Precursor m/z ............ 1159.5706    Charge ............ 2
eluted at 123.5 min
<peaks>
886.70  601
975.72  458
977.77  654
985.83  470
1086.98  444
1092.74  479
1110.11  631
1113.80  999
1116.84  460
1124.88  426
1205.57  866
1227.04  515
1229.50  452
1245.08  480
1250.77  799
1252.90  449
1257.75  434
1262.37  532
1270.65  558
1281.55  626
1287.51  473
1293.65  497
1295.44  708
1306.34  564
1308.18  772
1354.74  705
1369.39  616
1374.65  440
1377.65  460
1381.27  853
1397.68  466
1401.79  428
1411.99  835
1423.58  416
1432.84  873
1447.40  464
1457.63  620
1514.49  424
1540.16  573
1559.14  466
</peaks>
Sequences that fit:
  [Acetyl]-SQDNEYGAGQIQVLEGLEAVR - 90%
PTMs: acetylation on the N-terminus; Calculated monoisotopic mass: 2317.1186 Da; Mass error: +3.5 ppm; Explained intensity: 30%; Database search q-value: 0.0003; Observed mass: 2317.127 Da
Fragment annotation:
y8	886.70
y9	985.83
y10	1113.80
y11	1227.04
y12	1354.74
y13	1411.99
y15	1540.16
b10	1092.74
b11	1205.57
b13	1432.84

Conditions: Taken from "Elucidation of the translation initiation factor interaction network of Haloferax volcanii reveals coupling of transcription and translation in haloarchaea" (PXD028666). The sample comes from Haloferax volcanii. The study maps the protein-protein interaction network of archaeal translation initiation factors and RNA polymerase subunits in Haloferax volcanii. N-terminally His6-tagged baits were overproduced in deletion or wild-type strains, affinity isolated under high salt, and co-isolated proteins identified by LC-MS/MS, with DHFR-overproducing and empty-vector strains as negative controls, in three biological replicates. Recorded for this sample: material: cytoplasmic extract, nickel affinity eluate; extract: His6-tag co-affinity isolation, tryptic digest. The digestion used trypsin. Instrument: LTQ Orbitrap Velos, CID. Fragment tolerance: 0.5 m/z.